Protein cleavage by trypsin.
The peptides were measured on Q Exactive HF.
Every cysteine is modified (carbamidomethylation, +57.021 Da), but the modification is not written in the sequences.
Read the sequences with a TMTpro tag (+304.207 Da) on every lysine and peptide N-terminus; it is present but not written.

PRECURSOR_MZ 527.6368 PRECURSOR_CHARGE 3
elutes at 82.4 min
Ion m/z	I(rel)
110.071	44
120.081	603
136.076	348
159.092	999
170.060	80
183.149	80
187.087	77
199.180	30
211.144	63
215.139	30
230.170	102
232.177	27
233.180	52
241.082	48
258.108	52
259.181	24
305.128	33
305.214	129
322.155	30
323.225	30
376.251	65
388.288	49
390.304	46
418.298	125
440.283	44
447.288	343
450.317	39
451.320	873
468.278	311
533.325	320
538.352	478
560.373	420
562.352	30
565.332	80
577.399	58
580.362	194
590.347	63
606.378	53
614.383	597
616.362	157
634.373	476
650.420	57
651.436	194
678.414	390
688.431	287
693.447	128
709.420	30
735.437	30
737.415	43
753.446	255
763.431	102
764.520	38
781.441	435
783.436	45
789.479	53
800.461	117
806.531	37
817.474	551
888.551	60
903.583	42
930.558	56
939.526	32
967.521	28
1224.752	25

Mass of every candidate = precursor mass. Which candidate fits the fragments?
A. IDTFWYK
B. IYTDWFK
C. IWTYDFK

IDTFWYK, option A.

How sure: 0.99
Fragment annotation:
| m/z | ion |
|---|---|
| 120.081 | Imm-F |
| 136.076 | Imm-Y |
| 159.092 | Imm-W |
| 305.214 | cleaved tag |
| 390.304 | a1 |
| 418.298 | b1 |
| 451.320 | y1 |
| 533.325 | b2 |
| 606.378 | a3 |
| 614.383 | y2 |
| 616.362 | b3-H2O |
| 634.373 | b3 |
| 753.446 | a4 |
| 763.431 | b4-H2O |
| 781.441 | b4 |
| 783.436 | y3-NH3 |
| 800.461 | y3 |
| 939.526 | a5 |
| 967.521 | b5 |